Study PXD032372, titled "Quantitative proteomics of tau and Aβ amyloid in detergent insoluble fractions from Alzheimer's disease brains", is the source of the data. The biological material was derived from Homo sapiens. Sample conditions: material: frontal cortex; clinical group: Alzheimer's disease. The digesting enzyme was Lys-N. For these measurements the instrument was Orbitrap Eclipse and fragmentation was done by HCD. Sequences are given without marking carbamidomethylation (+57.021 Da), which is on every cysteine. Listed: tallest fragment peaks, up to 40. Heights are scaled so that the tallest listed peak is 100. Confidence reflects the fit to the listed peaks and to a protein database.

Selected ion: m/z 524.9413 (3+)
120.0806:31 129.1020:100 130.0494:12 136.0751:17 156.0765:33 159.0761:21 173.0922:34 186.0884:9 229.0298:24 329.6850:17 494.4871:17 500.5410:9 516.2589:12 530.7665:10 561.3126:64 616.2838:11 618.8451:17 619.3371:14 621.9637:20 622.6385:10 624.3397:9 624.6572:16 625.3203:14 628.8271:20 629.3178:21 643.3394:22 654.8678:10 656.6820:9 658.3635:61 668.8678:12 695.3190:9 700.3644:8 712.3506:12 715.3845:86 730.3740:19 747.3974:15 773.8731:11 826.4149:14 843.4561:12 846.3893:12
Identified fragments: 561.31 = y5 | 658.36 = y6 +P | 329.69 = y6^2+ | 715.38 = y7 +G | 843.46 = y8 +Q | 643.34 = b6 | 730.37 = b7 +S | 826.41 = y8-NH3 | 625.32 = b6-H2O | 712.35 = b7-H2O | 186.09 = internal GQ | 120.08 = imm. F
ID: KLGQSESQGPPRAFA
Reliability: high, 90%
Elemental formula: C68H109N21O22 | From protein: 26S proteasome non-ATPase regulatory subunit 9 (PSMD9, O00233) | Protein positions: 123-137 | Observed mass: 1571.802 Da